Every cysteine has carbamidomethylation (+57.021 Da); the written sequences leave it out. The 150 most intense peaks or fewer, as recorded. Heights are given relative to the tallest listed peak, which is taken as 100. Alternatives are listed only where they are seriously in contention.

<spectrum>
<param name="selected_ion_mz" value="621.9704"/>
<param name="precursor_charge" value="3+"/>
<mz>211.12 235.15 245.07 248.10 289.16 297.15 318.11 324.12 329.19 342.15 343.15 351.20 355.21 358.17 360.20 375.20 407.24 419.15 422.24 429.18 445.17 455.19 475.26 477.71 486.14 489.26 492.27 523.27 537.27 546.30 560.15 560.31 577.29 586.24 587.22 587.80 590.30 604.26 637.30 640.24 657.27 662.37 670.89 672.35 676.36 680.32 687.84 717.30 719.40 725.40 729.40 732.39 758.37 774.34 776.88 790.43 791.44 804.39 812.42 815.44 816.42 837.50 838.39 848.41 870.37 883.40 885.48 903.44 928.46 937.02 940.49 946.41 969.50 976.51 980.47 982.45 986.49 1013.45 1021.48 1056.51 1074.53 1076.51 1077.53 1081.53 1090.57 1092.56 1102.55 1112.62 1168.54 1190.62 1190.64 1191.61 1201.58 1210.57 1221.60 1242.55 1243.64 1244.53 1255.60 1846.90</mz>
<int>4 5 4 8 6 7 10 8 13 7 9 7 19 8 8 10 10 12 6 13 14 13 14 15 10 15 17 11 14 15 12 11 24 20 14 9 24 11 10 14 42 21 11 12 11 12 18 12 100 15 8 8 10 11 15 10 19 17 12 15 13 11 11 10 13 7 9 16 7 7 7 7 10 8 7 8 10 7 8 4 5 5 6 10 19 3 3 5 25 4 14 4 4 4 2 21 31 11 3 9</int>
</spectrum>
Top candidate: QQTDMAVNWAGGLHHAK
Confidence: almost certain
Next best: none
Precursor error: +2.6 ppm
Share of listed intensity explained: 36%
Bond coverage: 9 of 16
From protein: Histone deacetylase 2 (HDAC2, Q92769)
Organism: Homo sapiens
Marked peaks: 355.21 = y3, 492.27 = y4, 662.37 = y6, 719.40 = y7, 360.20 = y7++, 790.43 = y8, 976.51 = y9, 1090.57 = y10, 804.39 = y15++, 358.17 = b3, 774.34 = b7, 537.27 = y10-NH3++, 1243.64 = y12-NH3, 687.84 = y13-NH3++, 455.19 = b4-H2O, 586.24 = b5-H2O, 587.22 = b5-NH3, 657.27 = b6-H2O, 870.37 = b8-H2O, 1242.55 = b12-NH3, 318.11 = internal DMA

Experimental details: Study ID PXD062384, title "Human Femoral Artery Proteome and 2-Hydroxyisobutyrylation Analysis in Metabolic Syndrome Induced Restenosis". Sample species: Homo sapiens. The proteins had been digested by trypsin. MS/MS acquired on timsTOF Pro. Where isotope peaks gave a fragment's charge, it was converted to its singly charged m/z.